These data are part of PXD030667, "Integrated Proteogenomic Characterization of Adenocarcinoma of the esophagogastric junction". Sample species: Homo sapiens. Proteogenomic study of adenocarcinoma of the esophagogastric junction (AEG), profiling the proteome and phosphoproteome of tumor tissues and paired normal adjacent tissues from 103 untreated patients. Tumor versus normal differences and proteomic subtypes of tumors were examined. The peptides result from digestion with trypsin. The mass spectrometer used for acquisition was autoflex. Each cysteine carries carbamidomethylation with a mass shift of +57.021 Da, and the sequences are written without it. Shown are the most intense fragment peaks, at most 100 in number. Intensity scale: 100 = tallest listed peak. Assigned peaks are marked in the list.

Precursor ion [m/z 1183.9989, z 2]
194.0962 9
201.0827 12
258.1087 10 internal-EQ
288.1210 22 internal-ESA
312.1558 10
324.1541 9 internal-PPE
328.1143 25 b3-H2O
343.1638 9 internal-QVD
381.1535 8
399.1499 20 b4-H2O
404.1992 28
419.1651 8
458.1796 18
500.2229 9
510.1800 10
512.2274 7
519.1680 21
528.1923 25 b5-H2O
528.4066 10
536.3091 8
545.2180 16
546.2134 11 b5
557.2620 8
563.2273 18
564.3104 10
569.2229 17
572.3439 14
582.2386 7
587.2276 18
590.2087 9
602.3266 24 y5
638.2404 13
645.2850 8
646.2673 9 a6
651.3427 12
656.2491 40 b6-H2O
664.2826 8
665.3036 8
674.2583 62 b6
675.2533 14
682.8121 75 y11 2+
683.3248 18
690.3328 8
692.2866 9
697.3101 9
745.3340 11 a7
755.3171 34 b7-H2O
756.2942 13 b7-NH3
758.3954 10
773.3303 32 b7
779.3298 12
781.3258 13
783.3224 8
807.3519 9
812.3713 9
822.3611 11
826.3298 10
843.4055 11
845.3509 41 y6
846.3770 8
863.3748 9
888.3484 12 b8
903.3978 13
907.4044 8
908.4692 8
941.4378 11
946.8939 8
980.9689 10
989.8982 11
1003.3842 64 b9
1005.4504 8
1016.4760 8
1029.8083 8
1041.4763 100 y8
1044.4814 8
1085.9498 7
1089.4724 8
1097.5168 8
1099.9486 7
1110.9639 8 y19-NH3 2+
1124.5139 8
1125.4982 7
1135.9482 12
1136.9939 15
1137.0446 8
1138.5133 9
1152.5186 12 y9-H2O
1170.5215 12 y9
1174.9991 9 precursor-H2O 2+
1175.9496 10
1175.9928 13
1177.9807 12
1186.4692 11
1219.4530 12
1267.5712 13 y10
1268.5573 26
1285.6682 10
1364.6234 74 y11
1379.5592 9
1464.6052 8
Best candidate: EESAEQVDDPPEPVY(+79.97)ANIER [0.99]
Modified residues: phosphorylation on Y15 | Elemental formula: C97H148N25O42P | Calculated monoisotopic mass: 2365.9951 Da | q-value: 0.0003 | Protein's organism: Homo sapiens | Specificity: one end was not made by the enzyme | Residues whose order the peaks leave open: E1-E5, P13-V14, A16-R20